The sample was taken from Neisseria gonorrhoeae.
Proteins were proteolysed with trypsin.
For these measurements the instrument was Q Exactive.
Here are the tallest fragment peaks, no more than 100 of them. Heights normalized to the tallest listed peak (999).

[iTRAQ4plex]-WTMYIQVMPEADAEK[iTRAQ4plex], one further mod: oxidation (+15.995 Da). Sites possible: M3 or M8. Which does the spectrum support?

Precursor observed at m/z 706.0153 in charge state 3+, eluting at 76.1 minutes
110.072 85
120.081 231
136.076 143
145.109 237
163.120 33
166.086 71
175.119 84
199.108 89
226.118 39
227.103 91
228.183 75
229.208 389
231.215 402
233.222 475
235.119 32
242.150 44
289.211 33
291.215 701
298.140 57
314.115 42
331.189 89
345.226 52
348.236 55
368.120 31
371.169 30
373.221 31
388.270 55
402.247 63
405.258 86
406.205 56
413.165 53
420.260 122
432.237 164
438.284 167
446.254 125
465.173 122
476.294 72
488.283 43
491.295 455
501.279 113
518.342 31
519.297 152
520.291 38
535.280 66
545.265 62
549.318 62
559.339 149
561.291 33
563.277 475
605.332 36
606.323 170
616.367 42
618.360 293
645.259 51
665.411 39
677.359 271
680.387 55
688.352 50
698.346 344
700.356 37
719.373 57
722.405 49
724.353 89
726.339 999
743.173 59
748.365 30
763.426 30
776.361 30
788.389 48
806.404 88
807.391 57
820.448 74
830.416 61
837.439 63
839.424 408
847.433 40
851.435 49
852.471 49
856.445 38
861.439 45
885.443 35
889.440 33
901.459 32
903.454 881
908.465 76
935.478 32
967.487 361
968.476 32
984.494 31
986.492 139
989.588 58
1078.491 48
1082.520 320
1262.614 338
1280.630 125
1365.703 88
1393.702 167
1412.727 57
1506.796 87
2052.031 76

The residue carrying it is M8: [iTRAQ4plex]-WTMYIQVM[Oxidation]PEADAEK[iTRAQ4plex]. The evidence from b3+ at 563.277, b4+ at 726.339 and b5+ at 839.424 fits M8 and not M3.

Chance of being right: 99%
Identified fragments: y1+ 291.215, y2+ 420.260, y3+ 491.295, y4+ 606.323, y5+ 677.359, y6+ 806.404, y7+ 903.454, b1+ 331.189, b2+ 432.237, b3+ 563.277, b4+ 726.339, b5+ 839.424, b6+ 967.487, y2-H2O+ 402.247, y6-H2O+ 788.389, y7-H2O+ 885.443, y8-CH4SO+ 986.492, b3-H2O+ 545.265, a3+ 535.280, a4+ 698.346, int(PE-CO) 199.108, int(PE) 227.103, int(IQ) 242.150, int(PEA) 298.140, int(PEAD) 413.165, Imm-Y 136.076, tag ion 145.109